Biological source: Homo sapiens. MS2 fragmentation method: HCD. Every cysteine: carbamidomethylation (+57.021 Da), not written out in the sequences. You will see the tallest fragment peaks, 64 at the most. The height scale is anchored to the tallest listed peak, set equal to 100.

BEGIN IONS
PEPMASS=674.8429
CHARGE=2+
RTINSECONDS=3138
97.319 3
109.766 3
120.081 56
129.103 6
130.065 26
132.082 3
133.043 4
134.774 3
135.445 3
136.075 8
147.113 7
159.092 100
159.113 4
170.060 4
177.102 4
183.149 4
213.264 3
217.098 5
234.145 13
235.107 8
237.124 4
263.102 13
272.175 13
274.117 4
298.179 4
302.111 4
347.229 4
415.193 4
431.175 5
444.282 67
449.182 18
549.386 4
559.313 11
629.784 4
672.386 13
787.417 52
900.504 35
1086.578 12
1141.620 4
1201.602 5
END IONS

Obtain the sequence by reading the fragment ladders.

Given a precursor m/z of 674.8429 and a charge of 2+, the neutral mass equals 1347.671 Da.

For the y series, read from the C-terminus and start from water plus a proton (19.018):
y1 147.113: +128.095 = K
y2 234.145: +87.032 = S
y3 347.229: +113.084 = L/I
y4 444.282: +97.053 = P
y5 559.313: +115.031 = D
y6 672.386: +113.073 = L/I
y7 787.417: +115.031 = D
y8 900.504: +113.087 = L/I
y9 1086.578: +186.074 = W
y10 1201.602: +115.024 = D
Gap between the last y ion and the whole peptide (MH+): 147.08 = F

Series: b; read from: N-terminus; start: a proton (1.007):
b2 263.102: +262.095 = perhaps D + F, or M + M (order unknown)
b3 449.182: +186.080 = W

The matched sequence, FDWLDLDPLSK, has a theoretical mass of 1347.671 Da. The steps do not tell L from I, so the letters chosen there are not shown by the ladders.

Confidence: 99%
Annotation: y1 147.11, y2 234.15, y3 347.23, y4 444.28, y5 559.31, y6 672.39, y7 787.42, y8 900.50, y9 1086.58, y10 1201.60, b2 263.10, b3 449.18, y1-18 129.10, b3-18 431.18, a2 235.11, int DW-28 274.12, int PLS 298.18, int DW 302.11, imm F 120.08, imm W 159.09